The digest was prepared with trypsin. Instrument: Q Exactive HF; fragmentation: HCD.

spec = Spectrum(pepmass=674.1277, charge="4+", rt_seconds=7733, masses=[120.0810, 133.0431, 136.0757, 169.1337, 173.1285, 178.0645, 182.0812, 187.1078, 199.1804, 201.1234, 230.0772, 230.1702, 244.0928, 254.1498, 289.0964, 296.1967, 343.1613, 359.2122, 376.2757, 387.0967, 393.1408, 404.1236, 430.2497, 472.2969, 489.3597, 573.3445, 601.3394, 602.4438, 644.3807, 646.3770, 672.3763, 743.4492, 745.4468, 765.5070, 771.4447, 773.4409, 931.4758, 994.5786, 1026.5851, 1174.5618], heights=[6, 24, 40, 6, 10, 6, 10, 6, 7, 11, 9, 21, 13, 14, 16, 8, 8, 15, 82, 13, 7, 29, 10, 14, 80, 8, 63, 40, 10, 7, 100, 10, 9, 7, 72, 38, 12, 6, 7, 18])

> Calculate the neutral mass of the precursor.
Computed: 2692.482 Da. Method: (m/z − 1.00728) × 4.

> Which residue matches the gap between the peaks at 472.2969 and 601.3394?
The separation is 129.0425, consistent with glutamate (E) at residue mass 129.0426.

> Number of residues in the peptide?
A total of 19 residues.

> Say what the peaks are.
m/z 133.0431: immonium C(cam)
m/z 136.0757: immonium Y
m/z 173.1285: LS-28 internal
m/z 201.1234: LS internal
m/z 230.0772: DN internal
m/z 230.1702: whole tag
m/z 244.0928: QD internal
m/z 289.0964: C(+57.02)Q internal
m/z 343.1613: QDV internal
m/z 359.2122: b1
m/z 376.2757: y1
m/z 393.1408: DNY internal
m/z 404.1236: C(+57.02)QD internal
m/z 472.2969: b2
m/z 489.3597: y2
m/z 573.3445: a3
m/z 601.3394: b3
m/z 602.4438: y3
m/z 644.3807: a4
m/z 672.3763: b4
m/z 743.4492: a5
m/z 765.5070: y4
m/z 771.4447: b5
m/z 931.4758: b6
m/z 994.5786: y6
m/z 1174.5618: b8

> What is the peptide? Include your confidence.
(+229.16)-ELEAVC(+57.02)QDVLSLLDNYLIK(+229.16)
Posterior probability: 99%

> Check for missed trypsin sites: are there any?
Count: 0.

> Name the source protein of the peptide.
14-3-3 protein gamma (YWHAG, P61981), residues 92 to 110.